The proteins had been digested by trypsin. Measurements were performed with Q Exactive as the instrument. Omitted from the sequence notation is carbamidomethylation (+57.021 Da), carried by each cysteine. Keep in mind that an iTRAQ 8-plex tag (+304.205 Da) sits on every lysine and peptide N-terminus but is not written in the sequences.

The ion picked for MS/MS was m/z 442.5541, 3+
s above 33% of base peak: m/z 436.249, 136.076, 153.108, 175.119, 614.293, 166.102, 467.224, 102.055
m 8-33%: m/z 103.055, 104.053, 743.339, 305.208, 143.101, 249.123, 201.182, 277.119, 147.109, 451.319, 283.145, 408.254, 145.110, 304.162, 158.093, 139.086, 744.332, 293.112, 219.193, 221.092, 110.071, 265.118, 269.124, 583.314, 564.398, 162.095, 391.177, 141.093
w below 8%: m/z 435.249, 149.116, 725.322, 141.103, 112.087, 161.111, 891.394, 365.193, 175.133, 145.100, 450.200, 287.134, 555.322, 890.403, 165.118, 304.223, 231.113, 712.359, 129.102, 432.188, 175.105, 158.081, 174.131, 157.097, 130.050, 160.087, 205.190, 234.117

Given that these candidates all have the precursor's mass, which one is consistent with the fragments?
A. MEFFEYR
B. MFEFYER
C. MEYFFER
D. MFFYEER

Chosen: B (MFEFYER). b and y ion matches: 7 for A, 10 for B, 4 for C and 6 for D.

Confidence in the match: secure, 99%
Assigned peaks:
b1: 436.249
imm. Y: 136.076
y1: 175.119
y4: 614.293
y3: 467.224
imm. E: 102.055
imm. M: 104.053
y5: 743.339
FE-CO internal: 249.123
FE internal: 277.119
a1: 408.254
y2: 304.162
y1-NH3: 158.093
YE internal: 293.112
YE-CO internal: 265.118
b2: 583.314
y5-H2O: 725.322
imm. R-NH3: 112.087
y3-NH3: 450.200
y2-NH3: 287.134
a2: 555.322
y6: 890.403
b3: 712.359
y3++: 234.117